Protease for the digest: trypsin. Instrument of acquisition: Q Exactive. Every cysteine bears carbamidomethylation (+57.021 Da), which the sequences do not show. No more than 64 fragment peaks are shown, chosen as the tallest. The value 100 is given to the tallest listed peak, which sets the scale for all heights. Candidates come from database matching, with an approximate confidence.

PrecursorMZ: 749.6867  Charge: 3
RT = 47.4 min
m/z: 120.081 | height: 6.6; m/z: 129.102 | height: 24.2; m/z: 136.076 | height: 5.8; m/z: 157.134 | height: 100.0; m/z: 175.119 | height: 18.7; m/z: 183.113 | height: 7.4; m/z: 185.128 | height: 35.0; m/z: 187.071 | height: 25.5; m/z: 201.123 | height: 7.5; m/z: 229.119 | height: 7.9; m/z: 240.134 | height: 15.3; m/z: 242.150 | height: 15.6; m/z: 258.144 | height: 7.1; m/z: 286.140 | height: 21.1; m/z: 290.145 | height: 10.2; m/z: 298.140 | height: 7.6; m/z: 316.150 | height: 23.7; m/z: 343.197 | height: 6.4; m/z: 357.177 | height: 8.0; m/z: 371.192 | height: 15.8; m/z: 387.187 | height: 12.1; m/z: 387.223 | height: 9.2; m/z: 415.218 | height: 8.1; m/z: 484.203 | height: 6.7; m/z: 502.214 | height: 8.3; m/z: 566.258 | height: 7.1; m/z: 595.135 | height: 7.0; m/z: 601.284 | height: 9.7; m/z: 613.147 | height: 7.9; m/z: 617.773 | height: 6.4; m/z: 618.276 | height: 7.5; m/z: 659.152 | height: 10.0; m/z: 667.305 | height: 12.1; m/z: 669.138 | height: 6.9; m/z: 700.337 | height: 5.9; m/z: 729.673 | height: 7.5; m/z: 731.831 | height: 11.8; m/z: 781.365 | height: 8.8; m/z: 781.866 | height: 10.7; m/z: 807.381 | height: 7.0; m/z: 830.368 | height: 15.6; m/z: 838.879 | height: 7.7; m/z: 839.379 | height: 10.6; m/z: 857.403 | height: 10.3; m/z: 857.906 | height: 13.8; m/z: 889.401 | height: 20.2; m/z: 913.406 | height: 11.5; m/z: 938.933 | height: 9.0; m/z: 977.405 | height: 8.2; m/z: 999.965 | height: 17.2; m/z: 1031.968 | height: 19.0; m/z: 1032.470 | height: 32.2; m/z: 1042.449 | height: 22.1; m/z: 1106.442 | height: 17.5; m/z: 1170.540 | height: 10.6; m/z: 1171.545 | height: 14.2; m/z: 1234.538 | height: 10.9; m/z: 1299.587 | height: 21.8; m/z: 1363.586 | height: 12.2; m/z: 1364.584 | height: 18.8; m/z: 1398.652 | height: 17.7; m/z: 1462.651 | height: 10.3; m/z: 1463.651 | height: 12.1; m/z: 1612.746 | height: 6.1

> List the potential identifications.
AIGEVTDVVEKEM[+15.9949]YTFEDR
How sure: 99%
Next best: nothing close

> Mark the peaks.
157.13 a2, 185.13 b2, 1032.47 y17++ isotope, 187.07 int. GE, 316.15 int. VTD, 1042.45 y8-CH4SO, 1299.59 y10-CH4SO, 286.14 int. GEV, 889.40 y14++, 1031.97 y17++, 1364.58 y10 isotope, 175.12 y1, 1398.65 y11-CH4SO, 1106.44 y8, 999.97 y17-CH4SO++, 371.19 b4, 830.37 y6, 242.15 b3, 240.13 int. EK-H2O, 1171.55 y9-CH4SO isotope, 857.91 y14-CH4SO++ isotope, 1363.59 y10, 387.19 int. EKE, 1463.65 y11 isotope, 667.31 y5, 731.83 y11++, 913.41 y7-CH4SO, 1234.54 y9, 781.87 y12++ isotope, 1170.54 y9-CH4SO, 839.38 y13++ isotope, 1462.65 y11, 857.40 y14-CH4SO++, 290.15 y2, 938.93 y15++, 781.37 y12++, 977.41 y7, 415.22 int. VTDV, 229.12 int. EV, 838.88 y13++, 298.14 int. VTD-H2O, 201.12 int. VT, 618.28 y9++ isotope, 183.11 int. VT-H2O, 258.14 int. EK, 566.26 y4, 120.08 immonium F, 343.20 a4, 617.77 y9++, 1612.75 y13-CH4SO, 700.34 b13-H2O++, 136.08 immonium Y